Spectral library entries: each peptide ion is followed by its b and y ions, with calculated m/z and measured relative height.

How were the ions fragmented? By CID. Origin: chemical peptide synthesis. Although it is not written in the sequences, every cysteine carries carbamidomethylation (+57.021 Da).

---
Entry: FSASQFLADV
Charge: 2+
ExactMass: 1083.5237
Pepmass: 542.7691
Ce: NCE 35
mz: [233.113, 235.108, 304.150, 306.145, 393.177, 417.234, 521.235, 564.303, 668.304, 692.361, 779.393, 781.388, 850.430, 852.425, 967.452]
abundance: [0.49, 0.01, 0.41, 0.02, 0.07, 0.42, 1.00, 0.89, 0.48, 0.07, 0.07, 0.69, 0.01, 0.91, 0.62]
annotation: ["y2", "b2", "y3", "b3", "b4", "y4", "b5", "y5", "b6", "y6", "y7", "b7", "y8", "b8", "b9"]

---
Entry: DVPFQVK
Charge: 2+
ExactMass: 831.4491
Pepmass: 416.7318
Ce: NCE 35
mz: [147.113, 215.103, 246.181, 261.158, 309.684, 312.155, 359.218, 374.240, 459.224, 521.308, 587.282, 618.361, 686.351]
abundance: [0.01, 0.31, 0.01, 0.01, 0.82, 0.01, 0.01, 0.01, 0.01, 0.01, 0.01, 1.00, 0.01]
annotation: ["y1", "b2", "y2", "y4^2+", "y5^2+", "b3", "y6^2+", "y3", "b4", "y4", "b5", "y5", "b6"]

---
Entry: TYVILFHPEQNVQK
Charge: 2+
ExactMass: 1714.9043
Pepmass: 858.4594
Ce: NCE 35
mz: [265.118, 275.171, 364.187, 374.240, 421.722, 437.745, 477.271, 486.271, 488.283, 490.251, 590.355, 616.341, 620.328, 671.843, 676.870, 721.377, 726.404, 737.423, 745.384, 785.407, 807.936, 842.437, 874.482, 971.535, 979.496, 1100.578, 1126.564, 1228.636, 1239.648, 1342.679, 1352.732, 1441.747, 1451.801, 1569.806]
abundance: [0.06, 0.02, 0.13, 0.02, 0.01, 0.01, 0.11, 0.01, 0.04, 0.04, 0.09, 0.06, 0.12, 0.03, 0.21, 0.06, 0.22, 0.12, 0.06, 0.02, 0.02, 1.00, 0.27, 0.01, 0.57, 0.07, 0.52, 0.05, 0.21, 0.05, 0.07, 0.18, 0.02, 0.09]
annotation: ["b2", "y2", "b3", "y3", "y7^2+", "b7^2+", "b4", "b8^2+", "y4", "y8^2+", "b5", "y5", "y10^2+", "b11^2+", "y11^2+", "b12^2+", "y12^2+", "b6", "y6", "b13^2+", "y13^2+", "y7", "b7", "b8", "y8", "b9", "y9", "b10", "y10", "b11", "y11", "b12", "y12", "b13"]

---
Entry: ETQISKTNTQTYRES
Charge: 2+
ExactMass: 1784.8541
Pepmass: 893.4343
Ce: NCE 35
mz: [359.156, 391.194, 472.240, 502.256, 550.254, 554.257, 559.272, 566.286, 614.302, 655.305, 657.818, 687.367, 714.360, 776.392, 778.389, 783.363, 788.415, 828.913, 840.913, 884.411, 902.458, 998.454, 1003.505, 1099.501, 1131.564, 1227.596, 1232.612, 1314.628, 1395.675, 1427.713, 1551.776, 1555.771, 1656.819]
abundance: [0.07, 0.08, 0.05, 0.01, 0.01, 0.13, 0.03, 0.01, 0.05, 0.23, 0.14, 0.02, 0.14, 0.16, 0.11, 0.15, 0.07, 0.40, 0.33, 0.72, 0.02, 0.41, 0.03, 1.00, 0.03, 0.34, 0.03, 0.75, 0.03, 0.13, 0.01, 0.01, 0.01]
annotation: ["b3", "y3", "b4", "b9^2+", "y9^2+", "y4", "b5", "b10^2+", "y10^2+", "y5", "y11^2+", "b6", "y12^2+", "b13^2+", "y13^2+", "y6", "b7", "y14^2+", "b14^2+", "y7", "b8", "y8", "b9", "y9", "b10", "y10", "b11", "y11", "b12", "y12", "b13", "y13", "y14"]

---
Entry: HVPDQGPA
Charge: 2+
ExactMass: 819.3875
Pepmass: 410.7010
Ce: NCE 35
mz: [187.108, 225.111, 237.135, 244.129, 289.140, 317.651, 334.187, 366.177, 372.188, 449.214, 487.215, 577.273, 584.267, 634.294, 683.336]
abundance: [0.65, 0.01, 0.10, 0.36, 0.02, 0.04, 0.05, 0.78, 0.11, 0.08, 0.04, 0.61, 0.08, 1.00, 0.01]
annotation: ["y2", "b4^2+", "b2", "y3", "b5^2+", "b6^2+", "b3", "b7^2+", "y4", "b4", "y5", "b5", "y6", "b6", "y7"]

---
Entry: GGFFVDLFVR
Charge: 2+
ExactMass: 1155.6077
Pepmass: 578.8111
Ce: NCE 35
mz: [175.119, 262.119, 274.187, 409.187, 421.256, 448.255, 508.255, 521.790, 534.340, 550.300, 623.282, 649.367, 736.366, 748.435, 883.435, 895.504, 982.503, 1042.572]
abundance: [0.06, 0.17, 0.18, 0.27, 0.42, 0.08, 0.57, 0.32, 0.17, 0.03, 0.10, 1.00, 0.31, 0.81, 0.23, 0.43, 0.25, 0.01]
annotation: ["y1", "b3", "y2", "b4", "y3", "y7^2+", "b5", "y8^2+", "y4", "y9^2+", "b6", "y5", "b7", "y6", "b8", "y7", "b9", "y8"]

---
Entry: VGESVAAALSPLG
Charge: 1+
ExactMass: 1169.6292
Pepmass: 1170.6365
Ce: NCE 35
mz: [373.172, 373.208, 472.240, 486.292, 543.277, 557.329, 614.314, 628.366, 685.352, 699.404, 798.436, 798.472, 885.468, 885.504, 982.520, 1014.547, 1071.568, 1095.604]
abundance: [0.02, 0.02, 0.01, 0.01, 0.02, 0.04, 0.09, 0.10, 0.16, 0.26, 0.46, 0.46, 1.00, 1.00, 0.08, 0.01, 0.01, 0.37]
annotation: ["b4", "y4", "b5", "y5", "b6", "y6", "b7", "y7", "b8", "y8", "b9", "y9", "b10", "y10", "b11", "y11", "y12", "b12"]

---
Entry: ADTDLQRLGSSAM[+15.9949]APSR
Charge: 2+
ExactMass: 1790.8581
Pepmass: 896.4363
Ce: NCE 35
mz: [262.151, 288.119, 359.204, 403.146, 430.241, 440.203, 457.241, 516.230, 529.267, 574.796, 608.302, 638.825, 644.289, 648.313, 695.367, 717.338, 735.345, 752.880, 765.865, 800.390, 803.404, 809.380, 822.377, 879.399, 913.474, 970.495, 992.483, 1057.527, 1144.559, 1215.596, 1362.632, 1433.669, 1504.754, 1530.722, 1617.754]
abundance: [0.01, 0.01, 0.02, 0.01, 0.02, 0.01, 0.01, 0.01, 0.01, 0.01, 0.01, 0.01, 0.01, 0.01, 0.26, 0.01, 0.01, 0.01, 0.05, 0.03, 1.00, 0.01, 0.02, 0.07, 0.01, 0.01, 0.03, 0.01, 0.01, 0.01, 0.01, 0.02, 0.01, 0.01, 0.01]
annotation: ["y2", "b3", "y3", "b4", "y4", "y9^2+", "b8^2+", "b5", "b10^2+", "y11^2+", "b12^2+", "y12^2+", "b6", "y6", "y13^2+", "b14^2+", "y7", "y14^2+", "b15^2+", "b7", "y15^2+", "b16^2+", "y8", "y9", "b8", "b9", "y10", "b10", "b11", "b12", "b13", "b14", "y14", "b15", "b16"]

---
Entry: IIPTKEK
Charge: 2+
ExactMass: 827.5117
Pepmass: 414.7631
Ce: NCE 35
mz: [147.113, 227.175, 253.153, 276.155, 277.189, 324.228, 358.221, 404.250, 425.276, 505.298, 553.371, 602.351, 682.413, 715.435]
abundance: [1.00, 0.73, 0.06, 0.02, 0.01, 0.31, 0.16, 0.07, 0.03, 0.01, 0.08, 0.06, 0.86, 0.02]
annotation: ["y1", "b2", "y4^2+", "y2", "b5^2+", "b3", "y6^2+", "y3", "b4", "y4", "b5", "y5", "b6", "y6"]

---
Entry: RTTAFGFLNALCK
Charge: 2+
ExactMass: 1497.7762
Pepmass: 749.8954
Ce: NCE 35
mz: [258.156, 307.143, 359.204, 391.203, 420.228, 430.241, 447.745, 491.265, 504.767, 540.285, 577.309, 596.827, 605.308, 621.321, 634.331, 671.845, 676.843, 718.392, 781.399, 865.460, 894.483, 922.482, 1008.526, 1069.550, 1079.563, 1140.587, 1192.647, 1241.635, 1342.682, 1352.678]
abundance: [0.01, 0.38, 0.02, 0.01, 0.11, 0.05, 0.03, 0.12, 0.08, 0.54, 0.13, 0.02, 0.16, 0.01, 0.08, 0.01, 0.03, 0.21, 0.28, 0.03, 0.31, 0.11, 0.24, 0.06, 0.48, 0.03, 1.00, 0.02, 0.06, 0.24]
annotation: ["b2", "y2", "b3", "b7^2+", "y3", "b4", "b8^2+", "y4", "b9^2+", "b10^2+", "b5", "b11^2+", "y5", "y11^2+", "b6", "y12^2+", "b12^2+", "y6", "b7", "y7", "b8", "y8", "b9", "y9", "b10", "y10", "b11", "y11", "y12", "b12"]

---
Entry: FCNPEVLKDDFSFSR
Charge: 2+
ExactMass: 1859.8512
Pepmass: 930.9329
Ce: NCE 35
mz: [262.151, 308.106, 409.219, 422.149, 494.750, 496.251, 501.238, 519.202, 552.263, 607.314, 643.320, 648.245, 671.836, 683.311, 720.362, 747.313, 758.347, 777.383, 800.361, 857.399, 860.397, 873.374, 988.492, 1001.469, 1103.519, 1114.553, 1213.621, 1218.546, 1342.664, 1365.614, 1439.717, 1452.646, 1553.759, 1599.715, 1686.747, 1713.790]
abundance: [0.01, 0.13, 0.04, 0.07, 0.01, 0.09, 0.03, 0.01, 0.01, 0.04, 0.74, 0.06, 0.06, 0.02, 0.71, 0.17, 0.51, 0.63, 0.02, 0.17, 0.17, 0.78, 0.02, 0.79, 0.16, 1.00, 0.33, 0.45, 0.09, 0.04, 0.77, 0.02, 0.16, 0.02, 0.02, 0.01]
annotation: ["y2", "b2", "y3", "b3", "b8^2+", "y4", "y8^2+", "b4", "b9^2+", "y10^2+", "y5", "b5", "y11^2+", "b11^2+", "y12^2+", "b6", "y6", "y13^2+", "b13^2+", "y14^2+", "b7", "y7", "b8", "y8", "b9", "y9", "y10", "b10", "y11", "b11", "y12", "b12", "y13", "b13", "b14", "y14"]

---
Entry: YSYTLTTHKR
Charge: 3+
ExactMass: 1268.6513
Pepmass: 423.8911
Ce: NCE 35
mz: [152.111, 251.103, 271.164, 303.214, 440.273, 484.230, 510.285, 515.214, 541.320, 548.277, 553.801, 628.298, 642.368, 729.345, 755.452, 830.393, 856.500, 967.452, 1019.563]
abundance: [0.01, 0.38, 0.02, 0.02, 0.03, 0.01, 0.05, 0.13, 0.05, 0.02, 1.00, 0.01, 0.06, 0.01, 0.02, 0.01, 0.01, 0.01, 0.01]
annotation: ["y2^2+", "b2", "y4^2+", "y2", "y3", "b8^2+", "y8^2+", "b4", "y4", "b9^2+", "y9^2+", "b5", "y5", "b6", "y6", "b7", "y7", "b8", "y8"]

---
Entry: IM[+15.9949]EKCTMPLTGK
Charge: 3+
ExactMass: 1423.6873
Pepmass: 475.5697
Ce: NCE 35
mz: [147.113, 153.095, 204.134, 258.163, 259.636, 261.127, 305.182, 323.683, 339.651, 374.207, 390.169, 390.175, 454.222, 455.695, 504.222, 515.319, 518.264, 518.270, 560.764, 582.791, 611.287, 639.798, 646.359, 656.309, 678.295, 747.407, 779.343, 907.438, 910.383, 1007.436]
abundance: [0.01, 0.01, 0.01, 0.15, 0.01, 0.03, 0.03, 0.01, 0.02, 0.01, 0.12, 0.12, 0.13, 0.38, 0.01, 1.00, 0.02, 0.02, 0.01, 0.15, 0.01, 0.01, 0.05, 0.18, 0.02, 0.03, 0.07, 0.01, 0.07, 0.01]
annotation: ["y1", "y3^2+", "y2", "y5^2+", "b4^2+", "b2", "y3", "y6^2+", "b5^2+", "y7^2+", "b3", "b6^2+", "y8^2+", "b7^2+", "b8^2+", "y5", "b4", "y9^2+", "b9^2+", "y10^2+", "b10^2+", "b11^2+", "y6", "y11^2+", "b5", "y7", "b6", "y8", "b7", "b8"]

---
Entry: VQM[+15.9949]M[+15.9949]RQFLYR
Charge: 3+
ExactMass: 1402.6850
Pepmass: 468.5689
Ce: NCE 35
mz: [175.119, 226.137, 228.134, 299.671, 338.182, 339.657, 375.170, 403.686, 441.751, 451.266, 477.220, 515.269, 522.205, 533.762, 588.786, 598.335, 615.294, 652.816, 678.306, 726.393, 806.365, 882.494, 953.433, 1066.517]
abundance: [0.01, 0.01, 0.09, 0.01, 0.03, 0.02, 0.02, 0.10, 0.09, 0.13, 0.01, 0.07, 0.01, 0.01, 1.00, 0.05, 0.01, 0.22, 0.01, 0.02, 0.01, 0.01, 0.01, 0.01]
annotation: ["y1", "y3^2+", "b2", "y4^2+", "y2", "b5^2+", "b3", "b6^2+", "y6^2+", "y3", "b7^2+", "y7^2+", "b4", "b8^2+", "y8^2+", "y4", "b9^2+", "y9^2+", "b5", "y5", "b6", "y6", "b7", "b8"]